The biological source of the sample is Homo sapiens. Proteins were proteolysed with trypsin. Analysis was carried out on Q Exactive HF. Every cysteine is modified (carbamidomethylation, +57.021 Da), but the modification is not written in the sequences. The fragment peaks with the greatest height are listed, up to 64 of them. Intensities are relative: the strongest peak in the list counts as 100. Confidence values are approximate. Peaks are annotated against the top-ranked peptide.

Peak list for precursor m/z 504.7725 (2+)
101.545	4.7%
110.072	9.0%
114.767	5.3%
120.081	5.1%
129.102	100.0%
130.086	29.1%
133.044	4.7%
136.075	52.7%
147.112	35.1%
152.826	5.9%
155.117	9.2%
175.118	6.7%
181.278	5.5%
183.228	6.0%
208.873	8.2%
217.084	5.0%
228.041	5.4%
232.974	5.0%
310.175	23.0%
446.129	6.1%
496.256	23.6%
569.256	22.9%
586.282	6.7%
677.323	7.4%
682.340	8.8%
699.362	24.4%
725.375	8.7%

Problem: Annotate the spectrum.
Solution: 147.112: y1; 310.175: y2; 725.375: y6; 155.117: b1; 586.282: b5; 699.362: b6; 129.102: y1-H2O; 130.086: y1-NH3; 569.256: b5-NH3; 682.340: b6-NH3; 496.256: prec-NH3^2; 136.075: imm Y

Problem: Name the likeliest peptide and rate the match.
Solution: [Delta:H(2)C(2)]-KETSNLYK, good, 90%

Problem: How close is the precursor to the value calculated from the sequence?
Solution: m/z (calc) = 504.7717; error = +1.7 ppm.

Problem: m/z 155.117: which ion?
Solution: It is b1 at m/z 155.117: the first residue (K), charge 1+.